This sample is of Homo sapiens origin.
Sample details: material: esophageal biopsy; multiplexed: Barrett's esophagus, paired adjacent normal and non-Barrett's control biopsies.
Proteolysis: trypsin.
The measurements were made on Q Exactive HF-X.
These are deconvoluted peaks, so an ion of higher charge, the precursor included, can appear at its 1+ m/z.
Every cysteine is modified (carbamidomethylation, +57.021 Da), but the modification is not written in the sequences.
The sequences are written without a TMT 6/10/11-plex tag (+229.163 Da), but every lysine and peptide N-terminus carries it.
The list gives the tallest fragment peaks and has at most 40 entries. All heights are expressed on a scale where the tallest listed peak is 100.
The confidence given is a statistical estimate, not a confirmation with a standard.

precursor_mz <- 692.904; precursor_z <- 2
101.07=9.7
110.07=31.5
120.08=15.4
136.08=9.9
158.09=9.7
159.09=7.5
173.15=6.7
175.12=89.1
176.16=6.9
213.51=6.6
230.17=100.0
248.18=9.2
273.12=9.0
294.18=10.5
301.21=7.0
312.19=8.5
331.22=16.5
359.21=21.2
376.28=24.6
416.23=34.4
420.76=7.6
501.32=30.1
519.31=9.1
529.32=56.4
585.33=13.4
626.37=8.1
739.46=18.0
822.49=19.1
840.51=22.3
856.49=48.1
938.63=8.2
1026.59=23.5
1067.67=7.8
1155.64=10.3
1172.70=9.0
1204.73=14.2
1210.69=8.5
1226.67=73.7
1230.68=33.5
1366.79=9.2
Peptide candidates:
1) EGLPLTIAADR, 99%
Mods: only the fixed ones
Molecular formula: C58[13C]4H106N15[15N]O19
Calculated monoisotopic mass: 1383.7925 Da
Intensity explained: 62%
From protein: Polyunsaturated fatty acid lipoxygenase ALOX12 (ALOX12, P18054)
Taxon: Homo sapiens
Identified fragments:
158.09  y1-NH3
175.12  y1
230.17  whole tag
273.12  y2-NH3
294.18  internal PLT-H2O
312.19  internal PLT
331.22  a1
359.21  b1
416.23  b2
501.32  a3
529.32  b3
626.37  b4
739.46  b5
822.49  b6-H2O
840.51  b6
856.49  y8
1026.59  y10
1210.69  b10